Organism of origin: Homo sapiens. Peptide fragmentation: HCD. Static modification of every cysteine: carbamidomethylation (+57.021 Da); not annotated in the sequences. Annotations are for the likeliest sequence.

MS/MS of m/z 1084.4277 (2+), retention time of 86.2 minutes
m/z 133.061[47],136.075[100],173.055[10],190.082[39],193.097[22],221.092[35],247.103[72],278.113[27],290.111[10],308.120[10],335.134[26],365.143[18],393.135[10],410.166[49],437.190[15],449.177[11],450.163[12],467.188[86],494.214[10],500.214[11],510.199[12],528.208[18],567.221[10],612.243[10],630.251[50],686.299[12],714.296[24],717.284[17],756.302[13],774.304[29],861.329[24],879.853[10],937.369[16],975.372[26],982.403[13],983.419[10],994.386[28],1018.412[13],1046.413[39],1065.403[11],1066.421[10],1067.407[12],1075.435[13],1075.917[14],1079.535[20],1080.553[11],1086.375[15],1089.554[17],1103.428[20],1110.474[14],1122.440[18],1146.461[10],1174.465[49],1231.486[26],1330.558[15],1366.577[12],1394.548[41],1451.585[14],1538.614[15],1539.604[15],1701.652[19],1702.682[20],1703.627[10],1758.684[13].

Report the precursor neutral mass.
From (m/z − 1.00728) × 2 we get 2166.841 Da.

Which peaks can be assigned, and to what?
y1 +N = 133.06, y2 +G = 190.08, y3 +G = 247.10, y4 +Y = 410.17, y5 +G = 467.19, y6 +Y = 630.25, y7 +S = 717.28, y8 +G = 774.30, y9 +Y = 937.37, y10 +G = 994.39, y12 +GA = 1122.44, b5 = 437.19, b6 +G = 494.21, b8 +GY = 714.30, b9 +M[Oxidation] = 861.33, b10 +N = 975.37, b11 +A = 1046.41, b12 +G = 1103.43, b13 +A = 1174.47, b14 +G = 1231.49, b15 +Y = 1394.55, b16 +G = 1451.59, b17 +S = 1538.61, b18 +Y = 1701.65, b19 +G = 1758.68, b19^2 = 879.85, b22^2 +YGG = 1018.41, y2-NH3 = 173.06, y4-NH3 = 393.14, y5-NH3 = 450.16, y8-H2O = 756.30, b13-CH4SO = 1110.47, b15-CH4SO = 1330.56, a8 = 686.30, precursor-H2O^2 = 1075.44, precursor-NH3^2 = 1075.92, int. GY-CO = 193.10, int. GY = 221.09, int. GGY = 278.11, int. GYGG = 335.13, int. GYGS = 365.14, imm Y = 136.08, b17 iso1 = 1539.60

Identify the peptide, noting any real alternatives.
GGANHGGYM[Oxidation]NAGAGYGSYGYGGN
Conf.: almost certain

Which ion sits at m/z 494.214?
Ion: b6. m/z: 494.214. Corresponds to the first 6 residues (GGANHG), charge 1+.

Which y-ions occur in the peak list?
y1, y2, y3, y4, y5, y6, y7, y8, y9, y10 and y12.